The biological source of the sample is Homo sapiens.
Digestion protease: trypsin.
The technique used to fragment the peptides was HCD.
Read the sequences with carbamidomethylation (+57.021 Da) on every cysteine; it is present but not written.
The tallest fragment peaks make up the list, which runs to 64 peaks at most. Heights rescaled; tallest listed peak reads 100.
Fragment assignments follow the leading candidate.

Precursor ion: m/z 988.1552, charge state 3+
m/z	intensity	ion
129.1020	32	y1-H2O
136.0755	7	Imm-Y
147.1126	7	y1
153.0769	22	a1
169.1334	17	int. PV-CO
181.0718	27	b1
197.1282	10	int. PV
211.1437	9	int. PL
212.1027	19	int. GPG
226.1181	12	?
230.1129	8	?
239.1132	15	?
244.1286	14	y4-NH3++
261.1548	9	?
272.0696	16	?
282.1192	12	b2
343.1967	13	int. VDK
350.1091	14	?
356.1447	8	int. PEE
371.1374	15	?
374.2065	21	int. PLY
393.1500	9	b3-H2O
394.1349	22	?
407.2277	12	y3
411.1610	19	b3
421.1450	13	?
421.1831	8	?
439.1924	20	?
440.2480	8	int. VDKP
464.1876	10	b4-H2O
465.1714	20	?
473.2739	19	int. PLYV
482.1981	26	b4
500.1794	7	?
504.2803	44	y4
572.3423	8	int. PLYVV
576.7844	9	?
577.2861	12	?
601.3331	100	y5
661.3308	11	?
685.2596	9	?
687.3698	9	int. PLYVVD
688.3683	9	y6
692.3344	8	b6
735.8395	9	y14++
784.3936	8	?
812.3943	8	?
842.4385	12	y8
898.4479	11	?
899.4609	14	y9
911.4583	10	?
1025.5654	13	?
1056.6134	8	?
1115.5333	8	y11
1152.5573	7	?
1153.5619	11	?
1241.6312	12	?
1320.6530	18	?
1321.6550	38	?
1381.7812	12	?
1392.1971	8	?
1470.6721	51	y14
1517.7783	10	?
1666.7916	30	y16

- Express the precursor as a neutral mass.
  M = (m/z − 1.00728) × 3 = 2961.444 Da.

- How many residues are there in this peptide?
  Residues: 27.

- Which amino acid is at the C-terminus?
  Lysine, symbol K.

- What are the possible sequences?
    [Carbamyl]-HTEAPLYVVDKPVPEESEGPGSPPPYK 99%

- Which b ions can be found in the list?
  b1, b2, b3, b4 and b6.

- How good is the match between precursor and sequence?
  Theoretical m/z 988.1538; mass error +1.4 ppm.

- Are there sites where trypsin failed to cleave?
  No, none.